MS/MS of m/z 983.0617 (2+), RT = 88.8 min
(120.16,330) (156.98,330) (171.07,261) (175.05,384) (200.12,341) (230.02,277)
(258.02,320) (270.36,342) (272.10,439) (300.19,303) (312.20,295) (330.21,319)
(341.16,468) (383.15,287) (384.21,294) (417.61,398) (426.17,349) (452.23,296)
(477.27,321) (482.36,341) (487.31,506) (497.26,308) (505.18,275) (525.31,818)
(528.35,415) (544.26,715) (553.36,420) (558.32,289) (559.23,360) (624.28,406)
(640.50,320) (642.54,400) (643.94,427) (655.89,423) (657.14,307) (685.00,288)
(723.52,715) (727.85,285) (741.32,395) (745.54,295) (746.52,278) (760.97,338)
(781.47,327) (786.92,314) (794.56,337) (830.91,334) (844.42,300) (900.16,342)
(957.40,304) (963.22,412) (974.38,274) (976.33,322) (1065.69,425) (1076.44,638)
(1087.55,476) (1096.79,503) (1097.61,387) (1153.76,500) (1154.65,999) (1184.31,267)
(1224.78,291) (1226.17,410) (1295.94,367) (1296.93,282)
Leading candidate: ETVVVAAAAGPVGSLVGQIAR
Posterior probability: 99%
Not ruled out: none
Elemental formula: C86H149N25O27
Error: +1.7 ppm
Measured neutral mass: 1964.109 Da
Explained peaks: 544.26 y5, 723.52 b8-H2O, 487.31 y4, 1096.79 y11, 1153.76 y12, 1065.69 b12, 528.35 b5, 741.32 b8, 1097.61 y11 isotope, 175.05 y1, 1295.94 y14, 794.56 b9-H2O, 330.21 b3, 312.20 b3-H2O, 1224.78 y13, 1296.93 y14 isotope, 974.38 precursor-H2O 2+

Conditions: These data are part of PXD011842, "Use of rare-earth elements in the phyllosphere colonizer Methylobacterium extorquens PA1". Species of origin: Methylorubrum extorquens PA1. Experimental condition: strain: PA1; material: bacterial cells. The digest was prepared with trypsin. Spectra were acquired by HCD fragmentation; the instrument was Orbitrap Fusion. Fragment masses are of low resolution, good to about 0.5 m/z.